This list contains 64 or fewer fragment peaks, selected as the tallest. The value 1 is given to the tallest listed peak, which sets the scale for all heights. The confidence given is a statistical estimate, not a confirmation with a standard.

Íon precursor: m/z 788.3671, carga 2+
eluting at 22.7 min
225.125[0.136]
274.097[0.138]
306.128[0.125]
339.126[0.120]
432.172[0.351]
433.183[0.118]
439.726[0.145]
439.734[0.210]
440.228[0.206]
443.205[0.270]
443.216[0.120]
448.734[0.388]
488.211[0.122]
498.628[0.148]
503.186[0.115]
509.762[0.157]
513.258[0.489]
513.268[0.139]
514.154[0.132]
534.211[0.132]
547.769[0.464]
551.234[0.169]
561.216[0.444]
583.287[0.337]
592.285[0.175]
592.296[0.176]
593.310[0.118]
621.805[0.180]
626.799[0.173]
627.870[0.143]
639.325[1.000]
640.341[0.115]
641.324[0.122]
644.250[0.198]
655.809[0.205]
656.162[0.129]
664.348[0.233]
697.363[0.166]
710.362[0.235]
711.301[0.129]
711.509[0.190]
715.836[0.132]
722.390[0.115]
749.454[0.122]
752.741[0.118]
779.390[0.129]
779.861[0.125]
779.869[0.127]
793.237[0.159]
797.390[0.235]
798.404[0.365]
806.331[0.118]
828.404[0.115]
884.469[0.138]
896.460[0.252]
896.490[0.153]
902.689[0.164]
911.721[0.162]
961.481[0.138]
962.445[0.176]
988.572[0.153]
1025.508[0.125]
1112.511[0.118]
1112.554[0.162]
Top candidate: HAFSPVASVESASGET, probability 99%
Calculated monoisotopic mass: 1574.7213 Da
Share of listed intensity explained: 40%
Bond coverage: 9 of 15
Protein: Alpha-2-HS-glycoprotein (Ahsg, P29699)
Taxon: Mus musculus
Measured neutral mass: 1574.720 Da
Residues whose order the peaks leave open: H1-S4, P5-V6, G14-T16
What each peak is:
b6	639.325
b10 2+	513.258
b11-H2O 2+	547.769
b9 2+	448.734
b12-H2O 2+	583.287
b4	443.205
b9	896.460
b7	710.362
b8	797.390
b12 2+	592.296
b13-H2O 2+	626.799
y6	551.234
b11	1112.554
b9-H2O 2+	439.726
b8-H2O	779.390
y3	306.128
precursor-NH3 2+	779.861
b10	1025.508

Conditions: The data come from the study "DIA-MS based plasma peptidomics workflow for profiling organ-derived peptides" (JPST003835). The specimen is from Mus musculus. No protease was used to prepare these peptides. The instrument in this experiment was timsTOF HT.